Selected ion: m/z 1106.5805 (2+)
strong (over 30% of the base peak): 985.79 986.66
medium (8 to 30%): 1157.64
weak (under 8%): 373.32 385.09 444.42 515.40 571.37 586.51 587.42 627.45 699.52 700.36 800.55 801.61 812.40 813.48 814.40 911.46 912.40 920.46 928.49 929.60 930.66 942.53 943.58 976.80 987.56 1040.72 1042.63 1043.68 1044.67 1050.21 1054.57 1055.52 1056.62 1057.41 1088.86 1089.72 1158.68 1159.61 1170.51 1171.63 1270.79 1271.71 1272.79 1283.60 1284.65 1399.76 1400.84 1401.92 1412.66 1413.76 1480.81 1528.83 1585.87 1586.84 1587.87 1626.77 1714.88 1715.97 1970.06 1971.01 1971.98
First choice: IQ[Deamidated]PSAEGEELDLETLAAALLK, probability 0.90
Modified residues: deamidation on Q2 | Elemental formula: C97H162N22O36 | Precursor mass error: -2.6 ppm | Matched intensity: 70% | Residues the ladder does not order: I1-Q2, P3-A5, G7-E8, L19-K21
Assignments:
y3 373.32
y5 515.40
y6 586.51
y6 isotope 587.42
y7 699.52
y8 800.55
y8 isotope 801.61
b8 813.48
b8 isotope 814.40
y9 929.60
y9 isotope 930.66
b9 942.53
b9 isotope 943.58
y19^2 985.79
y10 1042.63
y10 isotope 1043.68
b10 1055.52
b10 isotope 1056.62
y11 1157.64
y11 isotope 1158.68
b11 1170.51
b11 isotope 1171.63
y12 1270.79
y12 isotope 1271.71
b12 1283.60
b12 isotope 1284.65
y13 1399.76
y13 isotope 1400.84
b13 1412.66
y15 1585.87
y15 isotope 1586.84
b15 1626.77
y16 1714.88
y16 isotope 1715.97
y19 1970.06
y19 isotope 1971.01

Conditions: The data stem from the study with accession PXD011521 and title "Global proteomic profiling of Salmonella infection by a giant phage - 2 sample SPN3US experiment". Protease: trypsin. The data come from LTQ Orbitrap Velos. The fragment scans are low resolution (about ±0.5 m/z).